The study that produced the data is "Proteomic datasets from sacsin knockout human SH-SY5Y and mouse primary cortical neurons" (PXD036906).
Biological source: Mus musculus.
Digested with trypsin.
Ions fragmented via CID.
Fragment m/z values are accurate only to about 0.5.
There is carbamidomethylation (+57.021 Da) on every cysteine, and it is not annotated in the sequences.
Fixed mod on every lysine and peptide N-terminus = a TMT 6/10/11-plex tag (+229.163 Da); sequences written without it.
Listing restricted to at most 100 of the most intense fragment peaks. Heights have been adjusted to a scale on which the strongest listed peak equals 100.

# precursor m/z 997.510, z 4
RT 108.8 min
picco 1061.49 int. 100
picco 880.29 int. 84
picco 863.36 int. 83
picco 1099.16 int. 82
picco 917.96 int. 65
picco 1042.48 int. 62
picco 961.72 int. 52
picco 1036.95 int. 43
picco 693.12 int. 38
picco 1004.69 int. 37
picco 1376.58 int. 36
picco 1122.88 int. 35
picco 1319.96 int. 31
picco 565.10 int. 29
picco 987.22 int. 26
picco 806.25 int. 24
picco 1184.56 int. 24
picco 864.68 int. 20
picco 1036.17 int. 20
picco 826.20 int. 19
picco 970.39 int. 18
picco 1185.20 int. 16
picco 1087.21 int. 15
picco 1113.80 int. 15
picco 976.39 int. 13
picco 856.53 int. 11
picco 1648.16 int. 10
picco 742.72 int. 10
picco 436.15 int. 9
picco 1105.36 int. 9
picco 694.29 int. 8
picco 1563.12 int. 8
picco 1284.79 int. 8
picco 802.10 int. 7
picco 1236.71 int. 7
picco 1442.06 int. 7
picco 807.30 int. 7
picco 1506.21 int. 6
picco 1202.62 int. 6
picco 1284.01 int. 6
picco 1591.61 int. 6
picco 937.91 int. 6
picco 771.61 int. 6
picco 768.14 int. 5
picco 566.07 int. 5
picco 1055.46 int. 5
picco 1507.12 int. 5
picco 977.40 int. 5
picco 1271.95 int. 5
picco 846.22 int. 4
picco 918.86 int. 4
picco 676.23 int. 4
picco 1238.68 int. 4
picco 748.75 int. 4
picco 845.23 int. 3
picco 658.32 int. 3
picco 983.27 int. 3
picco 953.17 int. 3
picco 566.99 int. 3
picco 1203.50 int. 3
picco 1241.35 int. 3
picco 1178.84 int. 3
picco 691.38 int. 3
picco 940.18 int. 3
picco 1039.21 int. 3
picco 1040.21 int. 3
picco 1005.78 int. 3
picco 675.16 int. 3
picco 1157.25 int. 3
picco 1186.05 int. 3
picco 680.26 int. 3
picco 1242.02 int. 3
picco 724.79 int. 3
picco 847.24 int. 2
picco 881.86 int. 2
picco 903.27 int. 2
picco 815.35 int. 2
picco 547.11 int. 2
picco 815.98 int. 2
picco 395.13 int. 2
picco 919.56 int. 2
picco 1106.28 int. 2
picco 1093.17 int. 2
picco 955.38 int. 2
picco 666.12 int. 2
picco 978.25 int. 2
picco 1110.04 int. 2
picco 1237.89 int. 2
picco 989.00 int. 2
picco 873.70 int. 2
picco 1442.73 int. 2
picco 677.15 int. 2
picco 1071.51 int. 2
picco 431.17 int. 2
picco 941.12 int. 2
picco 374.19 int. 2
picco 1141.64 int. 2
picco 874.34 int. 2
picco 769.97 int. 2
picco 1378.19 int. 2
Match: LALEETGTEVKEDVVTACYALMELGIQECTR
Match confidence: firm, 99%
Runners-up: nothing close
Mods: only the fixed ones
Intensity explained: 38%
Source protein: Neurochondrin (Ncdn, Q9Z0E0)
Protein positions: 320-350
Protein's organism: Mus musculus
Precursor neutral mass: 3986.011 Da
Explained peaks:
436.15 → y(3)
565.10 → y(4)
693.12 → y(5)
806.25 → y(6)
863.36 → y(7)
976.39 → y(8)
1105.36 → y(9)
815.35 → b(11)^2
987.22 → b(14)^2
1036.95 → b(15)^2
1087.21 → b(16)^2
1122.88 → b(17)^2
1202.62 → b(18)^2
1284.01 → b(19)^2
1319.96 → b(20)^2
1376.58 → b(21)^2
1506.21 → b(23)^2
1563.12 → b(24)^2
1648.16 → b(26)^2
547.11 → y(4)-18
676.23 → y(5)-17
846.22 → y(7)-17
1113.80 → b(17)-18^2
566.07 → y(4) isotope
677.15 → y(5)-17 isotope
694.29 → y(5) isotope
807.30 → y(6) isotope
847.24 → y(7)-17 isotope
977.40 → y(8) isotope
1106.28 → y(9) isotope